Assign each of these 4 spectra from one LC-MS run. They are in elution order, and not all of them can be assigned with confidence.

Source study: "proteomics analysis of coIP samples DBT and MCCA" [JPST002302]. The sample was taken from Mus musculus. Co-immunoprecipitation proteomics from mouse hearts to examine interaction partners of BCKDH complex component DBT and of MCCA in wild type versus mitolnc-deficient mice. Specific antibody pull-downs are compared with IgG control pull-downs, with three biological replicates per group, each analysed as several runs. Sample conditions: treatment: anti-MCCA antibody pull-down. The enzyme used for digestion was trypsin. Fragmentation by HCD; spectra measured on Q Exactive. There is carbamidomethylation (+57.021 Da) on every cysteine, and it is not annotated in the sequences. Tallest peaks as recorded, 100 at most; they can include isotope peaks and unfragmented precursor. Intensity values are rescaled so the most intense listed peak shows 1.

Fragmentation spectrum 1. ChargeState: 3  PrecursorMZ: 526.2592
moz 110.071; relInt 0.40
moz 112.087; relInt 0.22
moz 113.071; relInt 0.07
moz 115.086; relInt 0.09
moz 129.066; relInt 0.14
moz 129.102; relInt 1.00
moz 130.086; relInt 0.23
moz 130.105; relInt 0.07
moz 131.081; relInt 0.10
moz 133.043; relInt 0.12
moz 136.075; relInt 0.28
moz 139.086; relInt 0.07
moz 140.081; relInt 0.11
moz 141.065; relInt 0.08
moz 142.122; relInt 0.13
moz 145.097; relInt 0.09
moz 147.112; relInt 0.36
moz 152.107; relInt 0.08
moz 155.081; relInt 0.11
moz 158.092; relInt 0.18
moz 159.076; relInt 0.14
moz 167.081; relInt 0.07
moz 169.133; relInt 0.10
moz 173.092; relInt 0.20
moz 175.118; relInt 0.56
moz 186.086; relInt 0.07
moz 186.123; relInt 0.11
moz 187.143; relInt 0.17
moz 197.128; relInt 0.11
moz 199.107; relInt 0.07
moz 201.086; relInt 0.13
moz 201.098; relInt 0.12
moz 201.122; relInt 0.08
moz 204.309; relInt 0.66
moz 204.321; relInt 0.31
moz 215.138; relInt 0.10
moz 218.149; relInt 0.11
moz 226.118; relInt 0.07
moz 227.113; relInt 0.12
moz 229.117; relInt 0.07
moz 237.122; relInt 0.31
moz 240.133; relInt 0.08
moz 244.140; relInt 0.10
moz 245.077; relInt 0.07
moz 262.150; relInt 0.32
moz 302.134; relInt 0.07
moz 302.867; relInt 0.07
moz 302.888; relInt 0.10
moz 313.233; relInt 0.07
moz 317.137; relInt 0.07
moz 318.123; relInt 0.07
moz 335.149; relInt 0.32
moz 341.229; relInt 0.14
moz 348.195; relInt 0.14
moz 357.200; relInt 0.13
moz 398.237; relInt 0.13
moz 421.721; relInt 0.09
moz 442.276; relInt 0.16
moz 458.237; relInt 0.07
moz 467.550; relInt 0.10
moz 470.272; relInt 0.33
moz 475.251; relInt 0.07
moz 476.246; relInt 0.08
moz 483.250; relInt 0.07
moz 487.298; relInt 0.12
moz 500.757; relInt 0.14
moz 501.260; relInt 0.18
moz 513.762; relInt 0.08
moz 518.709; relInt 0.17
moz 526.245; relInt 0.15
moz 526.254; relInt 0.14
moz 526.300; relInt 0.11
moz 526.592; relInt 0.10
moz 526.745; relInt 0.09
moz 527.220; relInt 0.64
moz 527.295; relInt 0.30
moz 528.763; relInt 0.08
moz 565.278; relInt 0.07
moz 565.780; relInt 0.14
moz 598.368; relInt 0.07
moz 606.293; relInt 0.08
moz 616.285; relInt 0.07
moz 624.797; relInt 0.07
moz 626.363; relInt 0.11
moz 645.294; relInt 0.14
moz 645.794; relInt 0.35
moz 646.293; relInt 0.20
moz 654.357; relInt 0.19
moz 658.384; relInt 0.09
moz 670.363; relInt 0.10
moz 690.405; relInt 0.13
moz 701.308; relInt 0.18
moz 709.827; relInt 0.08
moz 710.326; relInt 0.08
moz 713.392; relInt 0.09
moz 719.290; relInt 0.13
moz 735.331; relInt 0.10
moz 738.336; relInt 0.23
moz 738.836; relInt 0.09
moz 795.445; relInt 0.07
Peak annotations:
y1-H2O: 129.10
y1-NH3: 130.09
y1-H2O iso1: 130.11
y1: 147.11
y2-NH3: 201.12
y2: 218.15
b6-H2O^2: 348.20
b6^2: 357.20
b7^2: 421.72
y4: 475.25
p^3: 526.25
p^3 iso1: 526.59
b5: 598.37
y5: 606.29
b10^2: 616.29
b6: 713.39
y6: 735.33
Possible peptides:
  KLAEK(+27.99)DEEMEQAK (very weak)
  K(+27.99)LAEKDEEMEQAK (very weak)
Positional isomers that this scan does not fully resolve.

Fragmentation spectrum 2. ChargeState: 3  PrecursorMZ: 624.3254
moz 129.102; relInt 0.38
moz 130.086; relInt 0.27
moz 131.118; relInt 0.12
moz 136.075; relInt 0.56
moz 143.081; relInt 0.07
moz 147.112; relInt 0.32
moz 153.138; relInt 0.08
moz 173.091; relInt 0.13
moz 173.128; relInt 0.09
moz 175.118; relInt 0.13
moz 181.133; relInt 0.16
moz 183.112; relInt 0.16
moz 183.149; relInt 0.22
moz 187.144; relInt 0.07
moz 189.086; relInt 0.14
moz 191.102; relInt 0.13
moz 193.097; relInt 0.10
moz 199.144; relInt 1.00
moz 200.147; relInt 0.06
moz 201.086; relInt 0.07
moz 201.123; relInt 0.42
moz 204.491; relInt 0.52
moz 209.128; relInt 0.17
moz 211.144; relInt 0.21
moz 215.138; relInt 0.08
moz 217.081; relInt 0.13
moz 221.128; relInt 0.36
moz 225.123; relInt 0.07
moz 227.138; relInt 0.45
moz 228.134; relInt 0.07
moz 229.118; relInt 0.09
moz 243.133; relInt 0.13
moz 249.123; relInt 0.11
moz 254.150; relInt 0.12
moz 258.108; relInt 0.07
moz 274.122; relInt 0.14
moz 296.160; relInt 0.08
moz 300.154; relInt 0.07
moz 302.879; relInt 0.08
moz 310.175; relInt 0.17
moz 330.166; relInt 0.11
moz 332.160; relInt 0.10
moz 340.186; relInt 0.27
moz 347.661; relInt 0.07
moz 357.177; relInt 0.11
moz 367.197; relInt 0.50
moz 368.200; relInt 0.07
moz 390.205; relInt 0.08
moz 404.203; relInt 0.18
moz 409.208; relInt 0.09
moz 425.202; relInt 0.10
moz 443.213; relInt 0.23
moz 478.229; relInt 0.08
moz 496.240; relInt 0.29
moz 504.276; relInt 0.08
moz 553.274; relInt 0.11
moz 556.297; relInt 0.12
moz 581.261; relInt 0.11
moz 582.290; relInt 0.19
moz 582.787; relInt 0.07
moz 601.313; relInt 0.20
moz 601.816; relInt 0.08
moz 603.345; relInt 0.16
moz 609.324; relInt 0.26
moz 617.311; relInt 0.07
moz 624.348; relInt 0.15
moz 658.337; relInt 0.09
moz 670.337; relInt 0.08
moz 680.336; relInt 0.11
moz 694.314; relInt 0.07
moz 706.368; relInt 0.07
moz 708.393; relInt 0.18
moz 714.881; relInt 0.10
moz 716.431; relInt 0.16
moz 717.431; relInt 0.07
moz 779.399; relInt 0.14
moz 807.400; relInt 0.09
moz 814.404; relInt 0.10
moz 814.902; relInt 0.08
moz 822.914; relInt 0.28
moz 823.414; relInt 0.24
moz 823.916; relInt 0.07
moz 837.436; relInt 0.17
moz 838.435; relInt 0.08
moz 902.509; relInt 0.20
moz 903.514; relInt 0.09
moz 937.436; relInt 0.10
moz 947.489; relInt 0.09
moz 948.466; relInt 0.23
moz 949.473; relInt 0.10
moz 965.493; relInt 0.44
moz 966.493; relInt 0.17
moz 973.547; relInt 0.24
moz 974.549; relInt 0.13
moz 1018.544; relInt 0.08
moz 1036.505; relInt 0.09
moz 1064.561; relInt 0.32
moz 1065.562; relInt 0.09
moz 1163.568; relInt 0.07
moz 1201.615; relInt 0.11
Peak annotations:
y1-H2O: 129.10
y1-NH3: 130.09
imm Y: 136.08
y1: 147.11
int(SE-CO): 189.09
a2: 199.14
a2 iso1: 200.15
int(EV-CO): 201.12
b2-H2O: 209.13
int(EL-CO): 215.14
int(SE): 217.08
int(EL-H2O): 225.12
b2: 227.14
int(LN): 228.13
int(EV): 229.12
int(EL): 243.13
int(QE): 258.11
b3-H2O: 296.16
int(LEG): 300.15
y2: 310.18
int(SEL): 330.17
int(ELN): 357.18
y3: 367.20
y3 iso1: 368.20
b7^2: 404.20
b4-H2O: 425.20
b4: 443.21
y4-H2O: 478.23
y4: 496.24
b5: 556.30
b10^2: 582.29
b10^2 iso1: 582.79
y10^2: 601.31
y10^2 iso1: 601.82
y5: 609.32
y11^2: 658.34
b6: 670.34
y12-NH3^2: 706.37
y6: 708.39
y12^2: 714.88
y13^2: 779.40
b7: 807.40
y14-NH3^2: 814.40
y14-NH3^2 iso1: 814.90
y14^2: 822.91
y14^2 iso1: 823.41
y14^2 iso2: 823.92
y7: 837.44
y7 iso1: 838.44
y8-H2O: 947.49
y8-NH3: 948.47
y8-NH3 iso1: 949.47
y8: 965.49
y8 iso1: 966.49
y9: 1064.56
y9 iso1: 1065.56
b10: 1163.57
y10: 1201.62
Possible peptides:
  (+26.02)-LSSELNHVQEVLEGYK (moderate)

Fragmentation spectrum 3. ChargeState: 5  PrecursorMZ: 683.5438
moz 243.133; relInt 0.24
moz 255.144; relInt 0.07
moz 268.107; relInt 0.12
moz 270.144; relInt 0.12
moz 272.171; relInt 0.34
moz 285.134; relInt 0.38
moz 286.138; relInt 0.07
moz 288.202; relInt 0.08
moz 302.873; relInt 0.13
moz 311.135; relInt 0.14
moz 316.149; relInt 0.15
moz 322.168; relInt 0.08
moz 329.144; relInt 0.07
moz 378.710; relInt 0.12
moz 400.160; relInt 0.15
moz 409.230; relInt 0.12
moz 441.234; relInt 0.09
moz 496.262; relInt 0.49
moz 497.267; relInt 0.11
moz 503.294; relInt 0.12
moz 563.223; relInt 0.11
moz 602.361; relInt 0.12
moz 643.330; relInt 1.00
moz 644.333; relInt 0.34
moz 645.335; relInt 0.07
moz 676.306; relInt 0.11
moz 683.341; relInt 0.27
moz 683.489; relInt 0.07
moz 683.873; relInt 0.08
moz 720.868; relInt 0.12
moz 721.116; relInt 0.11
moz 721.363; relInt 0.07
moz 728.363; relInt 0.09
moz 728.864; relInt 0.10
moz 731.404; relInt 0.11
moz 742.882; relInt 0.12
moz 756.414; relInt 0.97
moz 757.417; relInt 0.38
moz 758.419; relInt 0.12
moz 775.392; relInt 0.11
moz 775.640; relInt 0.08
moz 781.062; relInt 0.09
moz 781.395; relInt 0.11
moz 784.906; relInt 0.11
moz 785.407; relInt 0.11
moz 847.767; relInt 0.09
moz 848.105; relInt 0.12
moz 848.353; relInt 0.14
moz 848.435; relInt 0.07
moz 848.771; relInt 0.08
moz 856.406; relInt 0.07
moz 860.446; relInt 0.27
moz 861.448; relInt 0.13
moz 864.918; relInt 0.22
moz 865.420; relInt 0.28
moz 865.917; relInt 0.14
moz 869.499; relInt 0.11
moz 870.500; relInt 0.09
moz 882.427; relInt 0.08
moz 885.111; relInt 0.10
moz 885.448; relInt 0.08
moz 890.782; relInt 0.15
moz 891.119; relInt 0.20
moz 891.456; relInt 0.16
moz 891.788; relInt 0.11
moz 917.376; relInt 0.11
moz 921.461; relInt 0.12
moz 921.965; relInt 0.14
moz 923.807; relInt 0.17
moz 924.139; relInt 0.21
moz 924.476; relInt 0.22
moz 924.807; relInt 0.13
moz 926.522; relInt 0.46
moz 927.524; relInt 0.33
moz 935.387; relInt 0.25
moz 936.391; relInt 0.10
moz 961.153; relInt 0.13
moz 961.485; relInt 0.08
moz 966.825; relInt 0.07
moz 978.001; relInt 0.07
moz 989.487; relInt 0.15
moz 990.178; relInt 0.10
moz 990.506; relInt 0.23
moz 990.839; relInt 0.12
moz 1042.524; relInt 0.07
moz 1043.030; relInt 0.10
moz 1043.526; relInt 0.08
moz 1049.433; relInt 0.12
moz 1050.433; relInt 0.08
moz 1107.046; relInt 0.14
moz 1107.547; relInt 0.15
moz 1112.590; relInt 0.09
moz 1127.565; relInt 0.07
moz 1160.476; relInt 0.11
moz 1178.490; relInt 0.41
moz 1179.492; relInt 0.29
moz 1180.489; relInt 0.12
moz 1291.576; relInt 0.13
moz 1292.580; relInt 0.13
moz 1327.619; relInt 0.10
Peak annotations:
y2: 288.20
int(EAQ-H2O): 311.14
b3: 316.15
int(EAQ): 329.14
y4: 503.29
y5: 602.36
p^5: 683.34
y12^2: 728.36
y12^2 iso1: 728.86
y6: 731.40
y19^3: 781.06
y19^3 iso1: 781.40
y13^2: 784.91
y13^2 iso1: 785.41
y21^3: 847.77
y21^3 iso1: 848.11
y21^3 iso2: 848.44
y21^3 iso3: 848.77
y14-NH3^2: 856.41
y7: 860.45
y7 iso1: 861.45
y14^2: 864.92
y14^2 iso1: 865.42
y14^2 iso2: 865.92
y22^3: 890.78
y22^3 iso1: 891.12
y22^3 iso2: 891.46
y22^3 iso3: 891.79
y15^2: 921.46
y15^2 iso1: 921.97
y23^3: 923.81
y23^3 iso1: 924.14
y23^3 iso2: 924.48
y23^3 iso3: 924.81
y16^2: 978.00
y8: 989.49
y25^3: 990.18
y25^3 iso1: 990.51
y25^3 iso2: 990.84
y17^2: 1042.52
y17^2 iso1: 1043.03
y17^2 iso2: 1043.53
y18^2: 1107.05
y18^2 iso1: 1107.55
y11: 1327.62
Possible peptides:
  SDLEAQVESLKEELICLKSNHEEEVNTLR at M+1 (very strong)
Molecular formula: C143H238N40O54S; Monoisotopic mass: 3411.6828 Da

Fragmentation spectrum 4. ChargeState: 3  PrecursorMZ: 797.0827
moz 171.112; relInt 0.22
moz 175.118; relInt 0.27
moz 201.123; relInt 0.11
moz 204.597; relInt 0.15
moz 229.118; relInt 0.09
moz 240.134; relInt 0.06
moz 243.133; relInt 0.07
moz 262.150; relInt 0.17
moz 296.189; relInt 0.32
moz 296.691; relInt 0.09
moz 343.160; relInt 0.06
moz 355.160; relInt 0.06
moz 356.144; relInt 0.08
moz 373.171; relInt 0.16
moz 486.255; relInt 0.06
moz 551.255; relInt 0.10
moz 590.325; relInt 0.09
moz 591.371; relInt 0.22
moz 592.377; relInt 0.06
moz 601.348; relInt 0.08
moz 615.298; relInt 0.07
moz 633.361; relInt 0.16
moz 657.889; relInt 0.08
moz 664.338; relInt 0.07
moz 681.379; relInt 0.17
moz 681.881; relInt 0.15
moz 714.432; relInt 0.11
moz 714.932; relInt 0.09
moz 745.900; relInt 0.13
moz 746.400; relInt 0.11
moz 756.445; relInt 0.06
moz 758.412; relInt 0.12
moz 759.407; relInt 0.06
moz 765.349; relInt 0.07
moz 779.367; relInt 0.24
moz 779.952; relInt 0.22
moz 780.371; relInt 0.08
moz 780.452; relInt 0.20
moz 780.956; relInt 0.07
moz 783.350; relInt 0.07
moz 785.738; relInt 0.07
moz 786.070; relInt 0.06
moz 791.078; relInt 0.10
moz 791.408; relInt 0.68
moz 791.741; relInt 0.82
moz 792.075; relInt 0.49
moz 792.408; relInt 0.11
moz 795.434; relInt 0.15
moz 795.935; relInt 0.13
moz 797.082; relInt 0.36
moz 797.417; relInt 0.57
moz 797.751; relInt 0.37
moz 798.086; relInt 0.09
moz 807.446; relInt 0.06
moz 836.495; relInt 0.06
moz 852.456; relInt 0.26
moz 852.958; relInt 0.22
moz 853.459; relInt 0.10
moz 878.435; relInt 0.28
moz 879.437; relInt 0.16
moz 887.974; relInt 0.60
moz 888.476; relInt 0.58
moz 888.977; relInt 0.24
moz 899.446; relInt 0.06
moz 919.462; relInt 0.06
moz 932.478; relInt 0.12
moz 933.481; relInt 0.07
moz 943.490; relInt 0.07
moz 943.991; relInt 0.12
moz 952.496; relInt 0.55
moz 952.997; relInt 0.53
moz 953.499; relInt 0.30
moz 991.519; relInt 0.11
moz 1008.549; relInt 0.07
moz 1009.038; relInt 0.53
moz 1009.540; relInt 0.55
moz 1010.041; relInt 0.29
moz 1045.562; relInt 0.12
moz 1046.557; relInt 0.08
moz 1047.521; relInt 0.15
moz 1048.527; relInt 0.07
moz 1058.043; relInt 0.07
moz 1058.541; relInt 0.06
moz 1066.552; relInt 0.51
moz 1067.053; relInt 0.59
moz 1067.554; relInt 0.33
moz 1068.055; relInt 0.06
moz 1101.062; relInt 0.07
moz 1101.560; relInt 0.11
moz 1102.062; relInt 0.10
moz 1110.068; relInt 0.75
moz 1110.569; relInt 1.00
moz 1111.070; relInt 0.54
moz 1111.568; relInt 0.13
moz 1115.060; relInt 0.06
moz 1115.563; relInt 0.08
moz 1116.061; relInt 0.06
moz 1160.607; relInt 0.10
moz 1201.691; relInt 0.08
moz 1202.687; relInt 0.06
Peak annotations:
b1: 171.11
y1: 175.12
int(DL-CO): 201.12
int(DL): 229.12
b2-H2O: 240.13
int(LE): 243.13
y4^2: 296.19
y4^2 iso1: 296.69
int(NVE): 343.16
b3-H2O: 355.16
b3-NH3: 356.14
b3: 373.17
b4: 486.26
y4: 591.37
y4 iso1: 592.38
b5: 615.30
y11^2: 681.38
y11^2 iso1: 681.88
y12^2: 745.90
y12^2 iso1: 746.40
b7-NH3: 783.35
p-H2O^3: 791.08
p-NH3^3: 791.41
p-NH3^3 iso1: 791.74
p-NH3^3 iso2: 792.08
p-NH3^3 iso3: 792.41
y13^2: 795.43
y13^2 iso1: 795.94
p^3: 797.08
p^3 iso1: 797.42
p^3 iso2: 797.75
p^3 iso3: 798.09
y6: 807.45
y14^2: 852.46
y14^2 iso1: 852.96
y14^2 iso2: 853.46
y15^2: 887.97
y15^2 iso1: 888.48
y15^2 iso2: 888.98
b8: 899.45
y7-NH3: 919.46
y16-H2O^2: 943.49
y16-NH3^2: 943.99
y16^2: 952.50
y16^2 iso1: 953.00
y16^2 iso2: 953.50
y17^2: 1009.04
y17^2 iso1: 1009.54
y17^2 iso2: 1010.04
y8-NH3: 1047.52
y8-NH3 iso1: 1048.53
y18-NH3^2: 1058.04
y18-NH3^2 iso1: 1058.54
y18^2: 1066.55
y18^2 iso1: 1067.05
y18^2 iso2: 1067.55
y18^2 iso3: 1068.06
y19-H2O^2: 1101.06
y19-NH3^2: 1101.56
y19-NH3^2 iso1: 1102.06
y19^2: 1110.07
y19^2 iso1: 1110.57
y19^2 iso2: 1111.07
y19^2 iso3: 1111.57
y9-NH3: 1160.61
Possible peptides:
  (+42.01)-KSDLEANVEALIQETDFLRR (strong)
Molecular formula: C103H169N29O36; Monoisotopic mass: 2388.2285 Da